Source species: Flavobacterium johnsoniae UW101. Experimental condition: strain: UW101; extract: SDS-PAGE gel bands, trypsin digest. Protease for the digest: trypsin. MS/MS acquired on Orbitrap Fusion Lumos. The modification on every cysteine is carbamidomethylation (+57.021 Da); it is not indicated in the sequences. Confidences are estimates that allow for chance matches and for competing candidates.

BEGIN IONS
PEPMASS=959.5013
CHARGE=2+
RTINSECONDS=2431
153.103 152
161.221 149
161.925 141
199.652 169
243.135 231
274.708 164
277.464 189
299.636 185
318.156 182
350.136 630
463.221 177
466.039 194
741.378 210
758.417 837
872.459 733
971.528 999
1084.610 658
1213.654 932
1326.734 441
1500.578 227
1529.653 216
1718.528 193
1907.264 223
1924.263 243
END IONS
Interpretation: FSDLEIEIVNPQGTTVR
Confidence: 0.99
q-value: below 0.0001; Protein: Proprotein convertase, P (Fjoh_0798, A5FLU4); Measured neutral mass: 1916.988 Da; Order taken from the database: F1-D3, P11-R17
Peak assignments:
y7	758.417
y8	872.459
y9	971.528
y10	1084.610
y11	1213.654
y12	1326.734
b3	350.136
b4	463.221
internal LE	243.135